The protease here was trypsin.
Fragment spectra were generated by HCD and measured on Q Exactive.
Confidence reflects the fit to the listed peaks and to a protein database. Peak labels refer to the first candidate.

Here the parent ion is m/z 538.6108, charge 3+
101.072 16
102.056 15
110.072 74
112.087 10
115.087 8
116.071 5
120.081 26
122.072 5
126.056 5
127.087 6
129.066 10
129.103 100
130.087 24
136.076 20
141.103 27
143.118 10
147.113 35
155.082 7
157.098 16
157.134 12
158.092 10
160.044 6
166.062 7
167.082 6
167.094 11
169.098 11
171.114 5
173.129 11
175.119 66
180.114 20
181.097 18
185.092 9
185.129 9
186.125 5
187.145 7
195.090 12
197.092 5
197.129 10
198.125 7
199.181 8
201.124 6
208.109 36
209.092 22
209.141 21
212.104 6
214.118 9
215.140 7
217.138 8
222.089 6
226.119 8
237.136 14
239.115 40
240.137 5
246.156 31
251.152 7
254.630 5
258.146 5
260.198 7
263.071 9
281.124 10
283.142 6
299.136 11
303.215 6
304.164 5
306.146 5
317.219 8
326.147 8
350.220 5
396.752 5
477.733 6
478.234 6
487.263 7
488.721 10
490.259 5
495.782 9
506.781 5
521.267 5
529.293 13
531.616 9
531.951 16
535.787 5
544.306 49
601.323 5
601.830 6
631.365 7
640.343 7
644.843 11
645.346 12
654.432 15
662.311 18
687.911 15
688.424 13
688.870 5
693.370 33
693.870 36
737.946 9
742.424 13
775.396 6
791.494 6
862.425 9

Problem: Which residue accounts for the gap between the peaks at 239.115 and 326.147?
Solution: Gap: 87.032 | Match: serine (S) | Residue mass: 87.032

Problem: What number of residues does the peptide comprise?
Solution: The peptide has 15 residues.

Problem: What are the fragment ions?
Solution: y_1 at 147.113; y_2 at 260.198; y_3 at 317.219; y_12²⁺ at 644.843; b_2 at 239.115; b_3 at 326.147; b_4²⁺ at 212.104; b_6²⁺ at 299.136; y_1-H2O at 129.103; y_1-NH3 at 130.087; immonium Q at 101.072; immonium E at 102.056; immonium H at 110.072; y_12²⁺ isotope at 645.346

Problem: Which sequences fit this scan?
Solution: THSPSSKDEQSIGLK (0.99)

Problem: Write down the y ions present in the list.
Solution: y1, y2, y3 and y12.